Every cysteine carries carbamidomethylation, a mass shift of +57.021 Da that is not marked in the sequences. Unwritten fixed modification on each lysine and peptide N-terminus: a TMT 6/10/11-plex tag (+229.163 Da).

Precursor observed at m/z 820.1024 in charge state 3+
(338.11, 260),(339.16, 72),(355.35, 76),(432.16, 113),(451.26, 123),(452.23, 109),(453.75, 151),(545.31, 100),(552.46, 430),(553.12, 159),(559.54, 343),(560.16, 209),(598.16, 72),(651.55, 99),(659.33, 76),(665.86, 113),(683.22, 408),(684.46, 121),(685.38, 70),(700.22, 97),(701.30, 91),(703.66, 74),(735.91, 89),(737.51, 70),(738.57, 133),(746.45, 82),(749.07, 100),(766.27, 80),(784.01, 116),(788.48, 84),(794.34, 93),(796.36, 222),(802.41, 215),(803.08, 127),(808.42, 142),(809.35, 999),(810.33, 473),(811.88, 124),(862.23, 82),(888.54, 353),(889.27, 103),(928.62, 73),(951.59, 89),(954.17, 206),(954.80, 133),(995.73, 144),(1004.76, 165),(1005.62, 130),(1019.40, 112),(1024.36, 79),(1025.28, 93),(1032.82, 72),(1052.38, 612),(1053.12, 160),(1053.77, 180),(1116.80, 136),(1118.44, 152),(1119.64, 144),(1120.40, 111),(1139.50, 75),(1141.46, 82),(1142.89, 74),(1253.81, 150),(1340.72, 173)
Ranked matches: {"FDFVAPLVSNDDLLMTLYR": "almost certain"}
Elemental formula: C111[13C]4H177N24[15N]O32S; Precursor error: +1.5 ppm; Backbone bonds with an ion: 11 of 18; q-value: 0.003; Protein match: Eukaryotic translation initiation factor 3 subunit L (PAPYR_6321, A0ABQ8UFM6); Position in protein: 68-86; Species: Paratrimastix pyriformis; Measured neutral mass: 2457.285 Da; Cleavage: one end was not made by the enzyme; Order not fixed by the main ion series: F1-A5, P6-L7, S9-N10, D12-L13
Assignments:
m/z 338.11: y(2) +YR
m/z 451.26: y(3) +L
m/z 552.46: y(4) +T
m/z 683.22: y(5) +M
m/z 796.36: y(6) +L
m/z 1024.36: y(8) +DL
m/z 1139.50: y(9) +D
m/z 1340.72: y(11) +SN
m/z 809.35: b(5)
m/z 1019.40: b(7) +PL
m/z 1118.44: b(8) +V
m/z 888.54: b(14) 2+
m/z 954.17: b(15) 2+ +M
m/z 1004.76: b(16) 2+ +T
m/z 1142.89: b(18) 2+ +LY
m/z 651.55: b(10)-H2O 2+
m/z 766.27: b(12)-H2O 2+
m/z 995.73: b(16)-H2O 2+
m/z 1052.38: b(17)-H2O 2+
m/z 810.33: b(5) 13C

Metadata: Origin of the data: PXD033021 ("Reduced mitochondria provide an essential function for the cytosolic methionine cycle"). Sample species: Paratrimastix pyriformis. Sample details: material: cells; tmt channels: differential centrifugation subcellular fractions (LOPIT). The proteins underwent trypsin digestion. MS/MS on Orbitrap Fusion, fragmentation by CID. Low-resolution MS/MS; allow 0.5 m/z on fragment masses.